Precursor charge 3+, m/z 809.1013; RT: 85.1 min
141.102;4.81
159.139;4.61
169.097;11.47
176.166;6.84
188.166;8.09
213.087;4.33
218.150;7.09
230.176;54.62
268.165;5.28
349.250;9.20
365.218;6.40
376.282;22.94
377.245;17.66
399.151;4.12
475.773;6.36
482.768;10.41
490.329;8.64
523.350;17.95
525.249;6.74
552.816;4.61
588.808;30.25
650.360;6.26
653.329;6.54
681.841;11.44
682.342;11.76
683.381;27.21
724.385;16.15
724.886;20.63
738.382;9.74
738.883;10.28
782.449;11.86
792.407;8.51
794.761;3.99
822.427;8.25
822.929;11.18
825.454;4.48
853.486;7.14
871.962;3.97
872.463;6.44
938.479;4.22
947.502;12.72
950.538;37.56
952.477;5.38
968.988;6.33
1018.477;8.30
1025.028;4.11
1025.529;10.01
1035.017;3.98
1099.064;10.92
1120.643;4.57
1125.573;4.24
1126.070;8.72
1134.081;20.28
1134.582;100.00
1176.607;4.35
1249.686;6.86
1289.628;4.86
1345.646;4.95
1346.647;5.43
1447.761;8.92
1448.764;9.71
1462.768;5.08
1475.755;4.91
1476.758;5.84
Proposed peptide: [TMT6plex]-FIC[Carbamidomethyl]TGRPDEGIPAVC[Carbamidomethyl]FK[TMT6plex], almost certain
PTMs: a TMT 6/10/11-plex tag on the N-terminus, carbamidomethylation on C3, carbamidomethylation on C15 and a TMT 6/10/11-plex tag on K17
Matched intensity: 51%
Observed mass: 2424.282 Da
Peptide ends: one end was not made by the enzyme
Labelled peaks:
141.102;4.81 [?]
159.139;4.61 [?]
169.097;11.47 [?]
176.166;6.84 [?]
188.166;8.09 [?]
213.087;4.33 [?]
218.150;7.09 [?]
230.176;54.62 [?]
268.165;5.28 [internal-GIP]
349.250;9.20 [a1]
365.218;6.40 [?]
376.282;22.94 [y1]
377.245;17.66 [b1]
399.151;4.12 [internal-PDEG]
475.773;6.36 [y6^2+]
482.768;10.41 [b6^2+]
490.329;8.64 [b2]
523.350;17.95 [y2]
525.249;6.74 [?]
552.816;4.61 [?]
588.808;30.25 [b8^2+]
650.360;6.26 [b3]
653.329;6.54 [b9^2+]
681.841;11.44 [b10^2+]
682.342;11.76 [b10^2+ isotope]
683.381;27.21 [y3]
724.385;16.15 [?]
724.886;20.63 [?]
738.382;9.74 [b11^2+]
738.883;10.28 [b11^2+ isotope]
782.449;11.86 [y4]
792.407;8.51 [?]
794.761;3.99 [?]
822.427;8.25 [b13^2+]
822.929;11.18 [b13^2+ isotope]
825.454;4.48 [?]
853.486;7.14 [y5]
871.962;3.97 [b14^2+]
872.463;6.44 [b14^2+ isotope]
938.479;4.22 [?]
947.502;12.72 [b6-NH3]
950.538;37.56 [y6]
952.477;5.38 [?]
968.988;6.33 [?]
1018.477;8.30 [?]
1025.028;4.11 [y16^2+]
1025.529;10.01 [?]
1035.017;3.98 [?]
1099.064;10.92 [?]
1120.643;4.57 [y8]
1125.573;4.24 [?]
1126.070;8.72 [?]
1134.081;20.28 [?]
1134.582;100.00 [?]
1176.607;4.35 [b8]
1249.686;6.86 [y9]
1289.628;4.86 [?]
1345.646;4.95 [b10-NH3]
1346.647;5.43 [b10-NH3 isotope]
1447.761;8.92 [a11]
1448.764;9.71 [a11 isotope]
1462.768;5.08 [?]
1475.755;4.91 [b11]
1476.758;5.84 [b11 isotope]

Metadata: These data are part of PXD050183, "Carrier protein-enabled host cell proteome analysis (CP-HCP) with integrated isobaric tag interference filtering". Sample: Escherichia coli. Sample details: strain: DH5-alpha; material: cell lysate digest; medium: LB broth. Peptides were generated by digestion with trypsin. Peptides were fragmented with HCD and the spectra were recorded on Orbitrap Fusion.